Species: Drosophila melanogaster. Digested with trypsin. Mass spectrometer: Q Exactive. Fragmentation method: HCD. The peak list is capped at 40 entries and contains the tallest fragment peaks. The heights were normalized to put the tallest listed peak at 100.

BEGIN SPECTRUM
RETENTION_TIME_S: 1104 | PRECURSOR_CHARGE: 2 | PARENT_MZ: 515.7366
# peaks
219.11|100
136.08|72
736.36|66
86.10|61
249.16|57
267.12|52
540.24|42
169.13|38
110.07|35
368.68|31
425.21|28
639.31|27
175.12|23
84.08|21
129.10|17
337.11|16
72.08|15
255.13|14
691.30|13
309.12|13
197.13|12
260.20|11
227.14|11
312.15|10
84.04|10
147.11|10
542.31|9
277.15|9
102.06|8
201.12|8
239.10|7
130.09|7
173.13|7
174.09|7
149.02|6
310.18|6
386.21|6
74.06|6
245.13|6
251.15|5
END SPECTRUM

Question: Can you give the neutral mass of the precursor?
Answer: Applying (m/z − 1.00728) × 2 yields 1029.459 Da.

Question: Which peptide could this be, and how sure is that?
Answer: YMPVDYSR
Estimated confidence: 99%

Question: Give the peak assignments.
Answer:
136.08	Y immonium
736.36	y6
267.12	a2
540.24	y4
169.13	internal PV-CO
368.68	y6^2
425.21	y3
639.31	y5
175.12	y1
72.08	V immonium
197.13	internal PV
312.15	internal PVD
245.13	y2-NH3

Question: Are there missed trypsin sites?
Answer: No missed sites.